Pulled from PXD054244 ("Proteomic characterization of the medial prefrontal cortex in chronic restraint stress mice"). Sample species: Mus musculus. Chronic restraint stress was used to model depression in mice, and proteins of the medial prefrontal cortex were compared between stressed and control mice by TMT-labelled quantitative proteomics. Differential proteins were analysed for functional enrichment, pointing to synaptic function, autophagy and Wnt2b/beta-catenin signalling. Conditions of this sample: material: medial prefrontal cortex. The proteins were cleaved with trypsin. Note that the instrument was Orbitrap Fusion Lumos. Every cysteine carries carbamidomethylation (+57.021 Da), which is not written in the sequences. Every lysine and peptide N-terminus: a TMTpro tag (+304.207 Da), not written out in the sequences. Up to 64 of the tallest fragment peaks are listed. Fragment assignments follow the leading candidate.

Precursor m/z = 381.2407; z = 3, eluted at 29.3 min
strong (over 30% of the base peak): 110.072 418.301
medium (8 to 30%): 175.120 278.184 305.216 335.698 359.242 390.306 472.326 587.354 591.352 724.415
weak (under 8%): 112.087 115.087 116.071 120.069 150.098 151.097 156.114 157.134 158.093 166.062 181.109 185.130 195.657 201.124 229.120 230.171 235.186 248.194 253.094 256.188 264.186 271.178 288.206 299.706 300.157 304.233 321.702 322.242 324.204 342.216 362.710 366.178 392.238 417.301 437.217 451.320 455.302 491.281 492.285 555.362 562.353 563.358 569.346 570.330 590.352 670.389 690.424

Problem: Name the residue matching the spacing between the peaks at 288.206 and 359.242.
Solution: For a gap of 71.036, the match is alanine (A), with residue mass 71.037.

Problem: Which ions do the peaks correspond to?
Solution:
175.120,y(1)
288.206,y(2)
359.242,y(3)
472.326,y(4)
587.354,y(5)
724.415,y(6)
362.710,y(6)(2+)
418.301,b(1)
555.362,b(2)
278.184,b(2)(2+)
670.389,b(3)
335.698,b(3)(2+)
392.238,b(4)(2+)
158.093,y(1)-NH3
271.178,y(2)-NH3
342.216,y(3)-NH3
455.302,y(4)-NH3
569.346,y(5)-H2O
570.330,y(5)-NH3
390.306,a(1)
157.134,internal-LA-CO
185.130,internal-LA
201.124,internal-DL-CO
229.120,internal-DL
253.094,internal-HD
300.157,internal-DLA
366.178,internal-HDL
437.217,internal-HDLA
110.072,Imm-H
112.087,Imm-R-NH3
305.216,whole tag

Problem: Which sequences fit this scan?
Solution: {"IHDLALR": 0.99}

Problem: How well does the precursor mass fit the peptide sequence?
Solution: m/z (calc) = 381.2386; error = +5.5 ppm.